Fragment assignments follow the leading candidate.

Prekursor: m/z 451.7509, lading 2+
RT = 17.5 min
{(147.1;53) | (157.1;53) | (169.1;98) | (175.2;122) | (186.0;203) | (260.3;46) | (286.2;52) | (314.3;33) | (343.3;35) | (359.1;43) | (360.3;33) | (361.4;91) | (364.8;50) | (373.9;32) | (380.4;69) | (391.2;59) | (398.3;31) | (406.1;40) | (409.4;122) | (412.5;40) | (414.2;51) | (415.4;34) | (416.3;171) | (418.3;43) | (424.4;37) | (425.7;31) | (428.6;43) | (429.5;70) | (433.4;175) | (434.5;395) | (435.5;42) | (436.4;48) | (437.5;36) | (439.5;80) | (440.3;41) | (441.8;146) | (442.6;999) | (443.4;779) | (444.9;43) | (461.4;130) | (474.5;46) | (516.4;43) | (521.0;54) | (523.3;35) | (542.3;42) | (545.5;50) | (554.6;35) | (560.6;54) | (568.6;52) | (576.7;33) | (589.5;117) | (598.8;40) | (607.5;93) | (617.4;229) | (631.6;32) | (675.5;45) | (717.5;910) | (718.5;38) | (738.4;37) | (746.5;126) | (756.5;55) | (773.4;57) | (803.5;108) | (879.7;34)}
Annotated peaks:
- y1, 147.1
- y2, 260.3
- y4, 461.4
- y6, 617.4
- y7, 746.5
- y8, 803.5
- b2, 157.1
- b3, 286.2
- b4, 343.3
- b8, 756.5
- b5-H2O, 424.4
- b8-H2O, 738.4
- precursor-H2O 2+, 442.6
Sequences that fit:
* VGEGVSNLK: 99%
Molecular formula: C38H67N11O14; Calculated monoisotopic mass: 901.4869 Da; Neutral mass: 901.487 Da; Residues the ladder does not order: S6-N7

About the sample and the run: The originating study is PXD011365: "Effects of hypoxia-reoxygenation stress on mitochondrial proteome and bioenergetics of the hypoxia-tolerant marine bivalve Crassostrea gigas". Sampled organism(s): Magallana gigas. Protease: trypsin. Acquired with CID fragmentation. Fragment tolerance: 0.5 m/z.